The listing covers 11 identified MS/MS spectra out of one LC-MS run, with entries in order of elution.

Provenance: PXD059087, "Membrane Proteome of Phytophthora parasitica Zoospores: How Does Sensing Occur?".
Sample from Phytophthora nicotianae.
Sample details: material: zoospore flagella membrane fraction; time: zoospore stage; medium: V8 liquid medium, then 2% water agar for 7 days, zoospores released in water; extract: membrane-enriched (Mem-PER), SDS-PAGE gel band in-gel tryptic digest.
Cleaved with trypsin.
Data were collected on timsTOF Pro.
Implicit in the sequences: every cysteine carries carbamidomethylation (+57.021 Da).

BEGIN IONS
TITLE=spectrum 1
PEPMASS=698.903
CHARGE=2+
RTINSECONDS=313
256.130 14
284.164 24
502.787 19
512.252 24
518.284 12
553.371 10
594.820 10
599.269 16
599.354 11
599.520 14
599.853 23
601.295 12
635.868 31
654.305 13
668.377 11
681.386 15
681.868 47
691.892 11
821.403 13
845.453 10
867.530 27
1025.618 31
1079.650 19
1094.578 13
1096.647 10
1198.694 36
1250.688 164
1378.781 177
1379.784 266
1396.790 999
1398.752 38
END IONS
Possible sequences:
- QATAGTASRPPVLK [0.90]
Mods: none
Calculated monoisotopic mass: 1395.7834 Da
Backbone bonds with an ion: 6 of 13
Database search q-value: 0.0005
Identified fragments: b6-H2O 512.252, y5 553.371, y12++ 599.354, b7 601.295, y10 1025.618, y11 1096.647, b13 1250.688, precursor 1396.790

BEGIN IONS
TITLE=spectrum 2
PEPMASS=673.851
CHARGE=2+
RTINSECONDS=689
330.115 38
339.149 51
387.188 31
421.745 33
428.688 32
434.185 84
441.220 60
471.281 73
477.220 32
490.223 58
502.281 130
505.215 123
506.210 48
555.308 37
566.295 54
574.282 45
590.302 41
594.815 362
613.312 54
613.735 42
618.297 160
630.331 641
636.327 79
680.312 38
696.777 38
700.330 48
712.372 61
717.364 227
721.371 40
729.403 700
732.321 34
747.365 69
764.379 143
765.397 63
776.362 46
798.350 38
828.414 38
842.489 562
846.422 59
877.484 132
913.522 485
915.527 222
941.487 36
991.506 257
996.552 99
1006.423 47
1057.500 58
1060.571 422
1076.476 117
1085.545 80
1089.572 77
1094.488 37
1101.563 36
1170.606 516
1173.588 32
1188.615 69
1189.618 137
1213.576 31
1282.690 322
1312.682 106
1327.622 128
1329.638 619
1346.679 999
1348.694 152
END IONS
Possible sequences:
- SAQM[Oxidation]ALVQNNVR [0.99]
Mods: oxidation on M4
Calculated monoisotopic mass: 1345.6772 Da
Backbone bonds with an ion: 7 of 11
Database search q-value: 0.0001
Identified fragments: y7++ 421.745, y4 502.281, b5 505.215, a6 590.302, y10++ 594.815, y5-NH3 613.312, b6 618.297, y5 630.331, b7-NH3 700.330, y6-NH3 712.372, b7 717.364, y6 729.403, y7 842.489, y8 913.522, y9 1060.571, y10 1188.615

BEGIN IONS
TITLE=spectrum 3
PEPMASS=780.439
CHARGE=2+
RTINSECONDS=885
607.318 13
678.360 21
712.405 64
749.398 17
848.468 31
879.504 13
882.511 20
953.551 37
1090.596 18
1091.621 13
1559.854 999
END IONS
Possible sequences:
- AVEAVHAAVPGSAGPVK [0.90]
Mods: none
Calculated monoisotopic mass: 1558.8467 Da
Backbone bonds with an ion: 5 of 16
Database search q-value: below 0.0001
Identified fragments: b6 607.318, b7 678.360, y8 712.405, b8 749.398, b9 848.468, y10 882.511, y11 953.551, y12 1090.596, precursor 1559.854

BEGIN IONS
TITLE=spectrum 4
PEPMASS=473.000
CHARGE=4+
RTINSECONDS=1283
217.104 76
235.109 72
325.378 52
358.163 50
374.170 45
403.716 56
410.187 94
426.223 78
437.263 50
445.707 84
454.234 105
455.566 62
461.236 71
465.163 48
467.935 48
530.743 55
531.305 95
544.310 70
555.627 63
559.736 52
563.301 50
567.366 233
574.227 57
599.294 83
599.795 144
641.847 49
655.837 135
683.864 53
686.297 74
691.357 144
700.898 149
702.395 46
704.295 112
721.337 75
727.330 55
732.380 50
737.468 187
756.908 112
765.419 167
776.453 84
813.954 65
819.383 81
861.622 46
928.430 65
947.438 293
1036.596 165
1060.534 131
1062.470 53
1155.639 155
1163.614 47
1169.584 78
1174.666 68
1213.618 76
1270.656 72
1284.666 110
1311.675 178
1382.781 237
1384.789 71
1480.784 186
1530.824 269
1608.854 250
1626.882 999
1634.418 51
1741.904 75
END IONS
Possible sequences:
- FDPEINHGGNAGLHLAVK [0.90]
Mods: none
Calculated monoisotopic mass: 1887.9591 Da
Backbone bonds with an ion: 7 of 17
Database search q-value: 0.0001
Identified fragments: a2 235.109, int(PEIN) 454.234, y5 567.366, y14++ 700.898, b14-H2O++ 721.337, y7 737.468, y15-NH3++ 756.908, y15++ 765.419, y16++ 813.954, y11 1036.596, y16 1626.882, y17 1741.904

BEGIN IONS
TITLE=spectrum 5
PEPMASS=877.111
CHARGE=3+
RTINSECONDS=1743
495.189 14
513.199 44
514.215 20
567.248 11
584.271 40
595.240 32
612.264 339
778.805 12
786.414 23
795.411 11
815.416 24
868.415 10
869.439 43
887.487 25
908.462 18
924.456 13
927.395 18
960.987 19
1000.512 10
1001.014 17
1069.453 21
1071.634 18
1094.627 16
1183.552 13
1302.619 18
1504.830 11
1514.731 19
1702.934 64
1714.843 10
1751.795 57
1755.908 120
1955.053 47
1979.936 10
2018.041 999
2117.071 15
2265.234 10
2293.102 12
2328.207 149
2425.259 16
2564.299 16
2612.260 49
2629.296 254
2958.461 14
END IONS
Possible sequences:
- ADDPNVPM[Oxidation]APTPAIEGVDHNGLVVGK [0.90]
Mods: oxidation on M8
Calculated monoisotopic mass: 2628.2854 Da
Backbone bonds with an ion: 7 of 25
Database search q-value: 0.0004
Identified fragments: b5-H2O 495.189, b5 513.199, a6 584.271, b6-NH3 595.240, b6 612.264, y18++ 887.487, b9 927.395, y19++ 960.987, y20-H2O++ 1000.512, y20-NH3++ 1001.014, y15 1504.830, y17 1702.934, y18-H2O 1755.908, y20 2018.041, y21 2117.071, y23 2328.207, y24-H2O 2425.259, precursor 2629.296

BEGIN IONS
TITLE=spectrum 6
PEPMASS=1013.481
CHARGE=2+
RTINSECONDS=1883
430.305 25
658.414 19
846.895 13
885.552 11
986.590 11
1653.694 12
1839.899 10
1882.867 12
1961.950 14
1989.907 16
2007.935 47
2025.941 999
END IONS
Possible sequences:
- EGFEGEM[Oxidation]DETNIEVGIIK [0.90]
Mods: oxidation on M7
Calculated monoisotopic mass: 2024.9249 Da
Backbone bonds with an ion: 6 of 17
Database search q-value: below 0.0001
Identified fragments: y4 430.305, y6 658.414, y15++ 846.895, y8 885.552, y9 986.590, y16 1839.899, precursor 2025.941

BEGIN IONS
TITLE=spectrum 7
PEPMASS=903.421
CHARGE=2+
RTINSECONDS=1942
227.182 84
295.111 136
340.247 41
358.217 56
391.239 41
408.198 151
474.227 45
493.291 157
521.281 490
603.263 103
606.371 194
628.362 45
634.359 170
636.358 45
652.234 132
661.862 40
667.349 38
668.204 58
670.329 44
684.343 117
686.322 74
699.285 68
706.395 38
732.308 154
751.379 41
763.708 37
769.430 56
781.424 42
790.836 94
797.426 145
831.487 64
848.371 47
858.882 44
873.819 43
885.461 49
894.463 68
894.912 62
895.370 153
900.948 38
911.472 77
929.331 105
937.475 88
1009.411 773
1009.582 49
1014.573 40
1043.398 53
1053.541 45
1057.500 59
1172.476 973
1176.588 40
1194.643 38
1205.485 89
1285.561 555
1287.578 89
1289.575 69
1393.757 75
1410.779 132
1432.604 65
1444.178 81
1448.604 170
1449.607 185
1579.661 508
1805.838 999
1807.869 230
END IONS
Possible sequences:
- LIMYIYNYEEDDPK [0.99]
Mods: none
Calculated monoisotopic mass: 1804.8230 Da
Backbone bonds with an ion: 8 of 13
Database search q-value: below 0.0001
Identified fragments: int(MY) 295.111, b3 358.217, int(IMY) 408.198, b4 521.281, y5 603.263, a5 606.371, b5 634.359, y6 732.308, a6 769.430, b6 797.426, precursor-NH3++ 894.912, y7 895.370, b7 911.472, y8 1009.411, b8-NH3 1057.500, y9 1172.476, y10 1285.561, y12 1579.661, precursor 1805.838

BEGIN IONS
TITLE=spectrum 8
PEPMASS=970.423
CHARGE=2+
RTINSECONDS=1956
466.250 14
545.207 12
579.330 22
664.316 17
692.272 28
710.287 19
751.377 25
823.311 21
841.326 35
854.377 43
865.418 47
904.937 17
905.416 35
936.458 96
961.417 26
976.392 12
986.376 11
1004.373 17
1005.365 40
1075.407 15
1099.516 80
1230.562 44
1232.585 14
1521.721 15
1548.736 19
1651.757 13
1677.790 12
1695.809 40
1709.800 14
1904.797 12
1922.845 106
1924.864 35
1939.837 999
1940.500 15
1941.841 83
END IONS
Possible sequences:
- MTGEGSFMYANGDIFSGR [0.90]
Mods: none
Calculated monoisotopic mass: 1938.8240 Da
Backbone bonds with an ion: 8 of 17
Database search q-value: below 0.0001
Identified fragments: y4 466.250, b6-H2O 545.207, y5 579.330, b7-H2O 692.272, b7 710.287, y7 751.377, b8-H2O 823.311, b8 841.326, y16++ 854.377, y8 865.418, y9 936.458, precursor-H2O++ 961.417, a9 976.392, b9-H2O 986.376, b9 1004.373, b10 1075.407, y10 1099.516, y11 1230.562, precursor 1939.837

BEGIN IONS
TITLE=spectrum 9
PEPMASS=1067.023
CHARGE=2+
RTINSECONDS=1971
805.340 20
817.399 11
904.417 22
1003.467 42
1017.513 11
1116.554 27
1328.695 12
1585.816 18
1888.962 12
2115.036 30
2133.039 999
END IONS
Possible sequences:
- EDTMASGIVLLGEQYDVHR [0.90]
Mods: none
Calculated monoisotopic mass: 2132.0208 Da
Backbone bonds with an ion: 7 of 18
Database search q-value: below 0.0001
Identified fragments: b8 805.340, y6 817.399, b9 904.417, y8 1003.467, y9 1116.554, y11 1328.695, y14 1585.816, y17 1888.962, precursor 2133.039

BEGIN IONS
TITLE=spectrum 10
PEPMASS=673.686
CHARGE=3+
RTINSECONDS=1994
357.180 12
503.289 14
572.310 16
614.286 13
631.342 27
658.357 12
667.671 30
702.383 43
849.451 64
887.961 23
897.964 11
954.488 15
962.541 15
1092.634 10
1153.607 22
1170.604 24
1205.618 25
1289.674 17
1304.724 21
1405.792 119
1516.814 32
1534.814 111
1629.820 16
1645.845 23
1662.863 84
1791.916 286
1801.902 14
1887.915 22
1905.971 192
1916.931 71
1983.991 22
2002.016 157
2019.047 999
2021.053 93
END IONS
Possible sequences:
- LNEQETVDKLFAQLNEK [0.99]
Mods: none
Calculated monoisotopic mass: 2018.0320 Da
Backbone bonds with an ion: 11 of 16
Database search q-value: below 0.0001
Identified fragments: b3 357.180, y4 503.289, b5 614.286, y5 631.342, precursor-H2O+++ 667.671, y6 702.383, y7 849.451, y15-NH3++ 887.961, y8 962.541, b10 1170.604, y11 1304.724, y12 1405.792, y13-H2O 1516.814, y13 1534.814, y14-NH3 1645.845, y14 1662.863, y15 1791.916, y16-H2O 1887.915, y16 1905.971, precursor 2019.047

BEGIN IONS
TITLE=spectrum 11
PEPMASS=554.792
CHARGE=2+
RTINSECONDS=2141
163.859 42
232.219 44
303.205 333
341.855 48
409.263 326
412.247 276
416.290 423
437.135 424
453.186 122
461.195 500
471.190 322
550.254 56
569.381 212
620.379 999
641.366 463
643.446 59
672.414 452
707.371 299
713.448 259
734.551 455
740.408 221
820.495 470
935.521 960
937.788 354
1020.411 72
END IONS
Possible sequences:
- [Acetyl]-MDSIFGIVGK [0.99]
Mods: acetylation on the N-terminus
Calculated monoisotopic mass: 1107.5634 Da
Backbone bonds with an ion: 5 of 9
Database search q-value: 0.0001
Identified fragments: y3 303.205, y4 416.290, b4-H2O 471.190, y6 620.379, y8 820.495, y9 935.521